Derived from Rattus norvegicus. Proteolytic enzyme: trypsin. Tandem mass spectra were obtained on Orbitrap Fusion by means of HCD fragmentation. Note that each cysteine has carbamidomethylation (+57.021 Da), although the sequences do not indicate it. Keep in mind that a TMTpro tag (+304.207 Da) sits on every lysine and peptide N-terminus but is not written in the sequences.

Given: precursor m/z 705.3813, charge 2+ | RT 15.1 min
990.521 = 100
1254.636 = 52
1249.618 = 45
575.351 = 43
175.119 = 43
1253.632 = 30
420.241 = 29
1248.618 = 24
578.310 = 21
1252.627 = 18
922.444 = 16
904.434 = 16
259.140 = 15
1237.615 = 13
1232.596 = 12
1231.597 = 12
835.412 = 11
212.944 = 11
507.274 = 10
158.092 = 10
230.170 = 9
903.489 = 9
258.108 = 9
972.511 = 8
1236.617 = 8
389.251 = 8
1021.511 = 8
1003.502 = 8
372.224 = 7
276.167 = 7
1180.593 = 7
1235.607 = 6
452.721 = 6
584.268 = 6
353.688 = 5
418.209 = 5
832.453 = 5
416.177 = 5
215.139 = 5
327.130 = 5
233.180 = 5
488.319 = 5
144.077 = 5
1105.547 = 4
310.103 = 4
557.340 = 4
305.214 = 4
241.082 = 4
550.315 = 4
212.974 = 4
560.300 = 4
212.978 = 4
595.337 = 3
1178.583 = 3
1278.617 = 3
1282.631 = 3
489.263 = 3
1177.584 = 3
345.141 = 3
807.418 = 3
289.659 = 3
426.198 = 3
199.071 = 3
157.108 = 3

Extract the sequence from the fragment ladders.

Since the precursor at m/z 705.3813 has charge 2+, its neutral mass is 1408.748 Da.

y series | from C-terminus | start H2O + H+ (19.018):
y1 175.119: +156.101 = R
y2 276.167: +101.048 = T
y3 389.251: +113.084 = L/I
y4 488.319: +99.068 = V
y5 575.351: +87.032 = S
y7 832.453: +257.102 = maybe A + W, or C(+57.02) + P, or E + Q; order not shown
y8 903.489: +71.036 = A
y9 990.521: +87.032 = S
Last y -> MH+ (whole peptide): 419.23 = D with the terminal +304.21

b ladder, read from the N-terminal end, beginning with a proton (1.007):
b1 420.241: +419.234 = D with the terminal +304.21
b2 507.274: +87.033 = S
b3 578.310: +71.036 = A
b5 835.412: +257.102 = maybe A + W, or C(+57.02) + P, or E + Q; order not shown
b6 922.444: +87.032 = S
b7 1021.511: +99.067 = V
From: last b ion; to: whole peptide (MH+ - H2O); difference: 370.23 = an open gap

Partial sequence: DSA{257.102}SVLTR. Leu and Ile weigh the same, so both are written L.

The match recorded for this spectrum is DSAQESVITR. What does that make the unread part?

The gap of 257.102 is QE, calculated 257.101.
Calculated mass 1408.748 Da; observed 1408.748 Da.

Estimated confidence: 0.99
What each peak is: 157.108 (y1-H2O) | 158.092 (y1-NH3) | 175.119 (y1) | 215.139 (int IT) | 258.108 (int QE) | 259.140 (y2-NH3) | 276.167 (y2) | 305.214 (cleaved tag) | 327.130 (int QES-H2O) | 345.141 (int QES) | 372.224 (y3-NH3) | 389.251 (y3) | 416.177 (int SAQE) | 420.241 (b1) | 488.319 (y4) | 489.263 (b2-H2O) | 507.274 (b2) | 550.315 (a3) | 557.340 (y5-H2O) | 560.300 (b3-H2O) | 575.351 (y5) | 578.310 (b3) | 807.418 (a5) | 832.453 (y7) | 835.412 (b5) | 903.489 (y8) | 904.434 (b6-H2O) | 922.444 (b6) | 972.511 (y9-H2O) | 990.521 (y9) | 1003.502 (b7-H2O) | 1021.511 (b7)